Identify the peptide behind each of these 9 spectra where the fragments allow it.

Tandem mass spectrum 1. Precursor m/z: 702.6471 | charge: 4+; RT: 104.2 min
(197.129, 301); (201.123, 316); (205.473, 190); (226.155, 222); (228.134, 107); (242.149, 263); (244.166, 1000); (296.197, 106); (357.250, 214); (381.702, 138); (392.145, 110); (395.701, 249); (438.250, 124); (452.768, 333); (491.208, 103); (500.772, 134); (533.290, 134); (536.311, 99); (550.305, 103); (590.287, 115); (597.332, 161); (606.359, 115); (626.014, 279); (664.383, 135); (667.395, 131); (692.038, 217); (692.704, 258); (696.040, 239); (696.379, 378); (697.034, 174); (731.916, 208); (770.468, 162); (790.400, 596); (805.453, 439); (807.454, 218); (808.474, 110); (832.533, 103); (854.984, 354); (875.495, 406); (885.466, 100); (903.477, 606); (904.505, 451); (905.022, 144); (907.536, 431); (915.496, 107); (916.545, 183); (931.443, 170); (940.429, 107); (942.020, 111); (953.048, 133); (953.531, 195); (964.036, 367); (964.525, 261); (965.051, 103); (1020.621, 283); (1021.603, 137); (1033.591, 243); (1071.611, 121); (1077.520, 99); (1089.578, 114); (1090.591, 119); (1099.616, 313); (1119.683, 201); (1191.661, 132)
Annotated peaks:
* 197.129 = internal-PV
* 226.155 = y2-H2O
* 228.134 = internal-GLG
* 242.149 = b3
* 244.166 = y2
* 296.197 = internal-PVV
* 357.250 = y3
* 392.145 = internal-FED
* 667.395 = y12(2+)
* 731.916 = y13(2+)
* 770.468 = y7
* 790.400 = b8
* 805.453 = y14(2+)
* 854.984 = y15(2+)
* 875.495 = a9
* 885.466 = b9-H2O
* 903.477 = b9
* 904.505 = y16(2+)
* 907.536 = y8
* 953.048 = y17(2+)
* 1020.621 = y9
* 1071.611 = a11
* 1099.616 = b11
* 1119.683 = y10
Peptide: ALGLGVEQLPVVFEDVVLHQATILPK, carrying a sodium ion in place of a proton (+21.982 Da) at an undetermined site, 90%
Protein: Fatty acid synthase (FASN, P49327); Protein positions: 902-927; Taxon: Homo sapiens

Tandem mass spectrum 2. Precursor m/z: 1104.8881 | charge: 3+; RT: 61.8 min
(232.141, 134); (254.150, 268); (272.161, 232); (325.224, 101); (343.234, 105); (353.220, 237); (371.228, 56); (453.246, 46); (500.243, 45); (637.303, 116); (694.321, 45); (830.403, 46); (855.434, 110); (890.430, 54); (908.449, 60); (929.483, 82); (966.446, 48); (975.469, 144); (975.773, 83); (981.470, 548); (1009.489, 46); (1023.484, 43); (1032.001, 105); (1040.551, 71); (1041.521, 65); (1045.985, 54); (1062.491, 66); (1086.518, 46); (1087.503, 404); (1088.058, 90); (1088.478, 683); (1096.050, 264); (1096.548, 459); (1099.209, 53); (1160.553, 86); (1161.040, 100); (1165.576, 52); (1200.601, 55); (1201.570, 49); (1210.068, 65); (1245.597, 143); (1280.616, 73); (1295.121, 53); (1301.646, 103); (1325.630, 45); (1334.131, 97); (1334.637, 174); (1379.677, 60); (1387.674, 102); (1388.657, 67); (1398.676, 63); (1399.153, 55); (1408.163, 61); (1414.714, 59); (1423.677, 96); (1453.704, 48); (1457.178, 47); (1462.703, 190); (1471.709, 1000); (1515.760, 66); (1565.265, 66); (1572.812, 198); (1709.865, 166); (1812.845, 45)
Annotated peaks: no ion series assigned
Peptide: unassigned

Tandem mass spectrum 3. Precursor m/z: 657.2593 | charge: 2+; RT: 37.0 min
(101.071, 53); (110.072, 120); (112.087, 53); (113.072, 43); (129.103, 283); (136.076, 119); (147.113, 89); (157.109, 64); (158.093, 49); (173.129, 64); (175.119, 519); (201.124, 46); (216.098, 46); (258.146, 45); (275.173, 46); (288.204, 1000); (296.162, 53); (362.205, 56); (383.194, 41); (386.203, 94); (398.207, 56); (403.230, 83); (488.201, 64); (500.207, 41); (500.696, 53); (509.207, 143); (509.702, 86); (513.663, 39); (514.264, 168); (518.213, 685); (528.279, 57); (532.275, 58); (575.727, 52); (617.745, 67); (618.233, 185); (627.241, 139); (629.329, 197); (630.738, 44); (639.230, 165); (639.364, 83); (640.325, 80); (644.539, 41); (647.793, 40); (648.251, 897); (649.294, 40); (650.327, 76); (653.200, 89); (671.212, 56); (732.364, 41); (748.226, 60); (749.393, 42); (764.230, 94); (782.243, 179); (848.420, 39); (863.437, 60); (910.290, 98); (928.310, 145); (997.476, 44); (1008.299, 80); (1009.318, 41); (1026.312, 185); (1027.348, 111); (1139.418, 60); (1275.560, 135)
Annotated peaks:
* 101.071 = immonium Q
* 110.072 = immonium H
* 112.087 = immonium R-NH3
* 136.076 = immonium Y
* 157.109 = y1-H2O
* 158.093 = y1-NH3
* 175.119 = y1
* 288.204 = y2
* 386.203 = y3-NH3
* 403.230 = y3
* 513.663 = b8(2+)
* 514.264 = y4-H2O
* 532.275 = y4
* 575.727 = y9(2+)
* 648.251 = prec-H2O(2+)
* 653.200 = b5
* 764.230 = b6-H2O
* 782.243 = b6
* 997.476 = y8
* 1008.299 = b8-H2O
* 1026.312 = b8
Peptide: YDHQAEEDLR + a calcium ion in place of two protons (+37.947 Da) (site open), 90%
Protein: Calponin-3 (CNN3, Q15417); Protein positions: 24-33; Taxon: Homo sapiens

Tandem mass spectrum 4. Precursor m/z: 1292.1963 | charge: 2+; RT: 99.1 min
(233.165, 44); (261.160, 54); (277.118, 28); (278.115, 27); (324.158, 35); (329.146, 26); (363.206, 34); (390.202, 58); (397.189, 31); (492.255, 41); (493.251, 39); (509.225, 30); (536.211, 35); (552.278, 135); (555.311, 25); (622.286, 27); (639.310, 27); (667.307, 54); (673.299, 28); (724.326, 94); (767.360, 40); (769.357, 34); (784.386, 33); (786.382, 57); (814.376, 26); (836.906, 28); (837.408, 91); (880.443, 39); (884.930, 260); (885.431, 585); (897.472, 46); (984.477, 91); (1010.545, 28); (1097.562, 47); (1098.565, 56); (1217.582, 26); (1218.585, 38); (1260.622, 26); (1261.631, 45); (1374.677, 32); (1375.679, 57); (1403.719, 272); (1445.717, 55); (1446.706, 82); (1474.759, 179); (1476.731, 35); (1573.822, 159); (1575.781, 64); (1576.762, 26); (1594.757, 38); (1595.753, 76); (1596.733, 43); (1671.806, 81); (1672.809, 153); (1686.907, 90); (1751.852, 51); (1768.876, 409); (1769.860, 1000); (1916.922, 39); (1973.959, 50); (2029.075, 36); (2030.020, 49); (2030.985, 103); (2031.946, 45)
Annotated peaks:
* 555.311 = b5
* 767.360 = b7-NH3
* 784.386 = b7
* 880.443 = b8-NH3
* 897.472 = b8
* 1010.545 = b9
* 1403.719 = y12
* 1474.759 = y13
* 1573.822 = y14
* 1686.907 = y15
* 2029.075 = y18
Peptide: INN[Deamidated]VIDNLIVAPGTFEVQIEEVR, 45% or IN[Deamidated]NVIDNLIVAPGTFEVQIEEVR, 40% or none of these, 15%
Same sequence; the site is what is uncertain.
Protein: Interleukin enhancer-binding factor 2 (ILF2, Q12905); Protein positions: 81-103; Taxon: Homo sapiens

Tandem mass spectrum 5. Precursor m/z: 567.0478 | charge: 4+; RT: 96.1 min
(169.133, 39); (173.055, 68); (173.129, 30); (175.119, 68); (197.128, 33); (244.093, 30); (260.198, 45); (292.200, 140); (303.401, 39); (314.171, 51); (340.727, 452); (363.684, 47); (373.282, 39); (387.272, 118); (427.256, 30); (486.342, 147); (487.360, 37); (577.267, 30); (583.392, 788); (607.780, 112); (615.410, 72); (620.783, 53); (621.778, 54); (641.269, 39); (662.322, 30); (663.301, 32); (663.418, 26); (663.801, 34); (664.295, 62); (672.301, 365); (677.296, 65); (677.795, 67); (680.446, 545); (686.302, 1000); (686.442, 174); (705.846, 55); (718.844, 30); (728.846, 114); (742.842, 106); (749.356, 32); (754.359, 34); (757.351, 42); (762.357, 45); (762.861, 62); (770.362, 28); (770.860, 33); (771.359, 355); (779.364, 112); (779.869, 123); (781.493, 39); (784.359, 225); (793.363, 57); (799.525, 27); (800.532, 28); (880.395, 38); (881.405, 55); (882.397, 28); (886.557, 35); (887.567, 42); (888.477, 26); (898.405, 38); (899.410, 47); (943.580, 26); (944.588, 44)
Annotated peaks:
* 175.119 = y1
* 292.200 = y5(2+)
* 340.727 = y6(2+)
* 387.272 = y3
* 486.342 = y4
* 583.392 = y5
* 663.418 = y6-NH3
* 680.446 = y6
* 781.493 = y7
Peptide: MSVQPTVSLGGFEITPPVVLR + a calcium ion in place of two protons (+37.947 Da) (site open), 40% or none of these, 60%

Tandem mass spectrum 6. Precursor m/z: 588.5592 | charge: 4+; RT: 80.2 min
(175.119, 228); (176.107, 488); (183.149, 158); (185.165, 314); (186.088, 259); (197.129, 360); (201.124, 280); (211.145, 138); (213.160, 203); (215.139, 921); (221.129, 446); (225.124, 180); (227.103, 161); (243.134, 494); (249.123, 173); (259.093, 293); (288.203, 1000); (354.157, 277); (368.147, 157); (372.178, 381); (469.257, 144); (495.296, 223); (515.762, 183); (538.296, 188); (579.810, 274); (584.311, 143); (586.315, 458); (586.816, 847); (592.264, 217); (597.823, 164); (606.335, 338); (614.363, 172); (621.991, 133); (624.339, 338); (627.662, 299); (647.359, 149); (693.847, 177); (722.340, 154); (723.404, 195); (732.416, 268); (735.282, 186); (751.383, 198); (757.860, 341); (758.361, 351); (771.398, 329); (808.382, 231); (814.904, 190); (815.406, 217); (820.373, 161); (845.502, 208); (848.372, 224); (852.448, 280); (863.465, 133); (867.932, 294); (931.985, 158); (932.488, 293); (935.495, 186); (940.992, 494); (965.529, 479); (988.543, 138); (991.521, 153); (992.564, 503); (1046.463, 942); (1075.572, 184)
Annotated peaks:
* 215.139 = a2
* 225.124 = b2-H2O
* 243.134 = b2
* 372.178 = b3
* 495.296 = y4
* 597.823 = y10(2+)
* 624.339 = y5
* 627.662 = y16(3+)
* 647.359 = y11(2+)
* 723.404 = y6
* 735.282 = b6
* 814.904 = b14(2+)
* 815.406 = b14(2+) iso1
* 820.373 = a7
* 848.372 = b7
* 931.985 = y16-H2O(2+)
* 932.488 = y16-NH3(2+)
* 940.992 = y16(2+)
Peptide: IEEVPELPLVVEDKVEGYKK, carrying a calcium ion in place of two protons (+37.947 Da) at an undetermined site, 90%
Protein: Large ribosomal subunit protein uL4 (RPL4, P36578); Protein positions: 144-163; Taxon: Homo sapiens

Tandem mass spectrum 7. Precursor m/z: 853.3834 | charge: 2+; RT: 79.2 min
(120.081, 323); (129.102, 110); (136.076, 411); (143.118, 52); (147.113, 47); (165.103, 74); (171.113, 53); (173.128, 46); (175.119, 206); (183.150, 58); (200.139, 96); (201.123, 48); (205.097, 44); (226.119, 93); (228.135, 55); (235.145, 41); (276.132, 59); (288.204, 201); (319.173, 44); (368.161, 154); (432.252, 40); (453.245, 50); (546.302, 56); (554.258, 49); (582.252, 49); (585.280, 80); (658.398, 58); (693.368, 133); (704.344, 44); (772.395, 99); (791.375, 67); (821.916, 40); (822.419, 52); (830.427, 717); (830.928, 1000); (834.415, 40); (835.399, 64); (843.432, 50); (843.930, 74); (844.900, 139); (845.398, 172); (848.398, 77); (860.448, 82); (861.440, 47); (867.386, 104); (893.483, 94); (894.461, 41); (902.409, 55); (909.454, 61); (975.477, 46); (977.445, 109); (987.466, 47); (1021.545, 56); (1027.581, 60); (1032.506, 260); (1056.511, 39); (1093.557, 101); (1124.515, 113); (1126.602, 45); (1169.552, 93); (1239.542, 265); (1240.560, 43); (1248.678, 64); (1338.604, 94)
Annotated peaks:
* 120.081 = immonium F
* 129.102 = y1-H2O
* 136.076 = immonium Y
* 147.113 = y1
* 205.097 = b2
* 368.161 = b3
* 554.258 = a5
* 582.252 = b5
* 704.344 = y6
* 791.375 = y7
* 977.445 = y8
* 1124.515 = y9
* 1239.542 = y10
* 1338.604 = y11
Peptide: FGYVDFE[Carbamidomethyl]SAEDLEK, 55% or FGYVDFESAEDLE[Carbamidomethyl]K, 5% or FGYVDFESAE[Carbamidomethyl]DLEK, 5% or none of these, 35%
Same sequence; the site is what is uncertain.

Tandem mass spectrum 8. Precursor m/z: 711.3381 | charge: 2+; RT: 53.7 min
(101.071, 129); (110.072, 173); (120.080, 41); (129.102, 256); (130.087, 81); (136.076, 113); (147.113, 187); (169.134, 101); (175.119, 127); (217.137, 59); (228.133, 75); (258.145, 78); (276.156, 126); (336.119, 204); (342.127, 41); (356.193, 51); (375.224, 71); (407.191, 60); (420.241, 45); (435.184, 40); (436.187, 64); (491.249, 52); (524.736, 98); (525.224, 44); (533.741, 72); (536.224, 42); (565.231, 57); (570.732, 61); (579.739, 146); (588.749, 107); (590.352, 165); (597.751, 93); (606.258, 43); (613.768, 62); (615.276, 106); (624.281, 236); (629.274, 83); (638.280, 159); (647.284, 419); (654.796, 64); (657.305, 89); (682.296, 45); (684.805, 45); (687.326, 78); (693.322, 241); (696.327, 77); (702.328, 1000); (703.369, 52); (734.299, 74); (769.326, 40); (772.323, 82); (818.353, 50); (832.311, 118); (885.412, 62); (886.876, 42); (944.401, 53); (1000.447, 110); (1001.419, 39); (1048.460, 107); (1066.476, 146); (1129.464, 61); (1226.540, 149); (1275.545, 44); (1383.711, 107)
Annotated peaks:
* 101.071 = immonium Q
* 129.102 = y1-H2O
* 130.087 = y1-NH3
* 147.113 = y1
* 228.133 = b2
* 258.145 = internal-GIS
* 356.193 = b3
* 420.241 = y4
* 524.736 = y10-H2O(2+)
* 525.224 = y10-NH3(2+)
* 533.741 = y10(2+)
* 590.352 = y6
* 654.796 = y12(2+)
* 702.328 = prec-H2O(2+)
* 832.311 = b7
* 1048.460 = y10-H2O
* 1066.476 = y10
* 1275.545 = b12
Peptide: LNQPPEDGISSVK with a potassium ion in place of a proton (+37.956 Da) (unlocalised), 90%
Protein: Mitotic checkpoint protein BUB3 (BUB3, O43684); Protein positions: 9-21; Taxon: Homo sapiens

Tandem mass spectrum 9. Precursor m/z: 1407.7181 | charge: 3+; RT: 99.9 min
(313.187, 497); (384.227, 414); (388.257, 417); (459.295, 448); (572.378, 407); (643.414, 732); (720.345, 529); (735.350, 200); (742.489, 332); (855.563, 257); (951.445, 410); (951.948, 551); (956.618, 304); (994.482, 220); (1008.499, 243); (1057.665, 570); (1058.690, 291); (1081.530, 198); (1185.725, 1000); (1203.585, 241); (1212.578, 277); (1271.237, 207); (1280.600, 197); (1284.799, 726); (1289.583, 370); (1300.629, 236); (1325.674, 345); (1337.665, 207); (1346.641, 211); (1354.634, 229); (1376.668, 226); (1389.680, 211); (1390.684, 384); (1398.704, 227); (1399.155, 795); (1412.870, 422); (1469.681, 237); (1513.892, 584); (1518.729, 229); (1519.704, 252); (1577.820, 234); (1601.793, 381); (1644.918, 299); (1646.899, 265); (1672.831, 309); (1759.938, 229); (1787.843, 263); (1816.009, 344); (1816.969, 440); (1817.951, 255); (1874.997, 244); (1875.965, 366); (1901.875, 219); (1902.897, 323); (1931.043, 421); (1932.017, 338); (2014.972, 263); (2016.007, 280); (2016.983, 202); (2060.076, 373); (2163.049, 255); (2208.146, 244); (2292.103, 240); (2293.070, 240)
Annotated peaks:
* 313.187 = b3
* 384.227 = b4
* 388.257 = y4
* 459.295 = y5
* 572.378 = y6
* 643.414 = y7
* 735.350 = b7
* 742.489 = y8
* 855.563 = y9
* 951.445 = b17(2+)
* 951.948 = b17(2+) iso1
* 956.618 = y10
* 1057.665 = y11
* 1081.530 = b19(2+)
* 1185.725 = y12
* 1212.578 = b11
* 1280.600 = b23-NH3(2+)
* 1284.799 = y13
* 1325.674 = b12
* 1354.634 = b24(2+)
* 1412.870 = y14
* 1513.892 = y15
* 1601.793 = b14
* 1644.918 = y16
* 1672.831 = b15
* 1816.009 = y18
* 1901.875 = b17
* 1931.043 = y19
* 2014.972 = b18
* 2060.076 = y20
Peptide: AIQAYGMKPHDIFEANDLFEN[Deamidated]GNMTQVQTTLVALAGLAK, 60% or AIQAYGMKPHDIFEANDLFENGNMTQVQTTLVALAGLAK at M+1, 35%
Protein: Calponin-3 (CNN3, Q15417); Protein positions: 92-130; Taxon: Homo sapiens

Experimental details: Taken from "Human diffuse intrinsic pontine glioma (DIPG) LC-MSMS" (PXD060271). The sample was taken from Homo sapiens. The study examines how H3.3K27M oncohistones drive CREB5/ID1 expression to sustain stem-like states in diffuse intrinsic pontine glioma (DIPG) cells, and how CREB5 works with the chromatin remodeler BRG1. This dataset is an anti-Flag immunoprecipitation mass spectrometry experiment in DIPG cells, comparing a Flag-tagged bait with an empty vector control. The protein sample was treated with trypsin for digestion. Recorded with HCD fragmentation (instrument: Q Exactive HF).